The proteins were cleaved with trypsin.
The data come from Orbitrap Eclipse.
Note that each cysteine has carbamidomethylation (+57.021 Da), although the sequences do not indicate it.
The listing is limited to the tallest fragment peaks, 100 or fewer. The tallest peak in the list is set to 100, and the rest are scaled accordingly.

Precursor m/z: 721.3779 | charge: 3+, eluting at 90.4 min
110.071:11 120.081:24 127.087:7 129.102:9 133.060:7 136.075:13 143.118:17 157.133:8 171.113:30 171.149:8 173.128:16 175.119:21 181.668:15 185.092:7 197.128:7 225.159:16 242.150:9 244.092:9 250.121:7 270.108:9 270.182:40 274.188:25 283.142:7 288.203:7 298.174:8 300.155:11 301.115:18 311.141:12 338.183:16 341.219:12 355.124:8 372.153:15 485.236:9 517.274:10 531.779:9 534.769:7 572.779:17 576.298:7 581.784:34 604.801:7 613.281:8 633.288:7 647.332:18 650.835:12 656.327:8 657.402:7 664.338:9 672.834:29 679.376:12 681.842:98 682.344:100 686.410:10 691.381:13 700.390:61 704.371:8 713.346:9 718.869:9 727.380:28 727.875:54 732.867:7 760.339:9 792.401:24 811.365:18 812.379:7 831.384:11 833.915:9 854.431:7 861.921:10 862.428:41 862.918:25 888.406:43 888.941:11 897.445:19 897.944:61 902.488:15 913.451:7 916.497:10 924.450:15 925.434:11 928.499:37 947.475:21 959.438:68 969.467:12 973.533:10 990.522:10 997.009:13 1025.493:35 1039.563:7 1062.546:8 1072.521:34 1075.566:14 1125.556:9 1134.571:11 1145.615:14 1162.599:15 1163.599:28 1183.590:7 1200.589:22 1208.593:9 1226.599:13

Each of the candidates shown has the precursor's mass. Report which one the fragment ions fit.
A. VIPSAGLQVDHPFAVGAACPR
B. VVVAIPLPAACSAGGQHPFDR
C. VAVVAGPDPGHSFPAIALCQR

The answer is C.

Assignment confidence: 99%
Explained peaks:
ion	m/z
y1	175.119
y4	576.298
y5	647.332
y8	928.499
y9	1075.566
y10	1162.599
y13^2	727.380
y16^2	861.921
y17^2	897.445
b2	171.113
b3	270.182
y13-17^2	718.869
y17-17^2	888.941
b8-18	691.381
a2	143.118
Imm-H	110.071
Imm-F	120.081